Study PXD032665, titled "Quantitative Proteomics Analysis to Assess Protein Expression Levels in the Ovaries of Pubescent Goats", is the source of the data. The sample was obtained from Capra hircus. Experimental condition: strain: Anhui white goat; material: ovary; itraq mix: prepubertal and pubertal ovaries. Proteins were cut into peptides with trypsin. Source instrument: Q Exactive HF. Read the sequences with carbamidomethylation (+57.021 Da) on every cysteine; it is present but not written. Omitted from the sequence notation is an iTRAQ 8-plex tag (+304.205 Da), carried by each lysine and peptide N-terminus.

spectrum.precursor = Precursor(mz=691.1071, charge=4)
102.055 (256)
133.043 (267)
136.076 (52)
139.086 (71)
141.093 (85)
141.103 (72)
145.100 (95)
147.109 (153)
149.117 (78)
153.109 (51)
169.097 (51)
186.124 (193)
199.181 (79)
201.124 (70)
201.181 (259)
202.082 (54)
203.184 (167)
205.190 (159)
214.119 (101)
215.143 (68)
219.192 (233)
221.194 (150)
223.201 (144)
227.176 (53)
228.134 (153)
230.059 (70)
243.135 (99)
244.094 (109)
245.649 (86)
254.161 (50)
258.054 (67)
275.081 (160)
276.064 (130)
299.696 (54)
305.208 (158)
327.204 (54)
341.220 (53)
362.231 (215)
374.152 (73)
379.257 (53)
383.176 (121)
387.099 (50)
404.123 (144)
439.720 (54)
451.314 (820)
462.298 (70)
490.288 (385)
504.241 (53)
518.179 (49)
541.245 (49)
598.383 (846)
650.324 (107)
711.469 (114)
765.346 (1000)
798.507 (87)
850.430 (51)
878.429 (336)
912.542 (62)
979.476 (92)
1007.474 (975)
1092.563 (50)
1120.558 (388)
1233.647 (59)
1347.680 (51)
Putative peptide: GQCDLELINVCNENSLFK (0.99)
Theoretical neutral mass: 2760.4036 Da; Precursor error: -1.6 ppm; Cleavages seen: 14 of 17; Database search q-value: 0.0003; Precursor neutral mass: 2760.399 Da; Residues the ladder does not order: V10-E13
Annotated peaks: E immonium at 102.055, C(cam) immonium at 133.043, int NV-CO at 186.124, int LI-CO at 199.181, int SL at 201.124, int NS at 202.082, int NV at 214.119, int LI at 227.176, int IN at 228.134, int LE at 243.135, int NE at 244.094, int CN at 275.081, int CD at 276.064, y2²⁺ at 299.696, int INV at 327.204, int LIN at 341.220, b1 at 362.231, int QCD at 404.123, y1 at 451.314, a2 at 462.298, b2 at 490.288, y2 at 598.383, b3 at 650.324, y3 at 711.469, b4 at 765.346, y4 at 798.507, a5 at 850.430, b5 at 878.429, y5 at 912.542, a6 at 979.476, b6 at 1007.474, a7 at 1092.563, b7 at 1120.558, b8 at 1233.647, b9 at 1347.680